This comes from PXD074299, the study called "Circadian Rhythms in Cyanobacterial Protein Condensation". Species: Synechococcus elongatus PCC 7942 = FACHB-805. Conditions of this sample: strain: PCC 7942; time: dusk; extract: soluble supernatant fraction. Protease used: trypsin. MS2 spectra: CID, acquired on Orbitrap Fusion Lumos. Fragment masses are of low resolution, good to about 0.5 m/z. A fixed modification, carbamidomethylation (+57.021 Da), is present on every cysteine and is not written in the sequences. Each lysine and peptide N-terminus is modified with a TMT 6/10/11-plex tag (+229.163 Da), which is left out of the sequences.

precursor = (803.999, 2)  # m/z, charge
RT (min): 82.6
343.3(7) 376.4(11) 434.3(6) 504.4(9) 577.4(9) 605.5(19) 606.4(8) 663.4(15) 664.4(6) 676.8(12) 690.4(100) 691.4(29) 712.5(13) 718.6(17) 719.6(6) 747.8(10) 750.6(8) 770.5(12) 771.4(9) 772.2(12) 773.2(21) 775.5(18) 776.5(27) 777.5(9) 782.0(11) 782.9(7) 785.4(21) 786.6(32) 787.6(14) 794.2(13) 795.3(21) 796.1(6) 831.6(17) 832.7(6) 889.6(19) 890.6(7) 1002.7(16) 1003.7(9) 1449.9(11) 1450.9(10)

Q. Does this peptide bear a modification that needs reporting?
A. The answer is no.

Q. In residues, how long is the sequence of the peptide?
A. Residues: 10.

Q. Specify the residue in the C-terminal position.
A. K, lysine.

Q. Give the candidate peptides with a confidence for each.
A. GFTQLLLTQK
Probability: 99%
Close rivals: none

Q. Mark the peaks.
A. y(1) at 376.4, b(2) at 434.3, y(2) at 504.4, y(3) at 605.5, y(3) isotope at 606.4, b(4) at 663.4, b(4) isotope at 664.4, y(4) at 718.6, y(4) isotope at 719.6, b(5) at 776.5, b(5) isotope at 777.5, p-18^2 at 795.3, y(5) at 831.6, y(5) isotope at 832.7, b(6) at 889.6, b(6) isotope at 890.6, b(7) at 1002.7, b(7) isotope at 1003.7

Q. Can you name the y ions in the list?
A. y1, y2, y3, y4 and y5.

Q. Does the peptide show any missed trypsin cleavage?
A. No site was missed.

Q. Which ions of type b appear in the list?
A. b2, b4, b5, b6 and b7.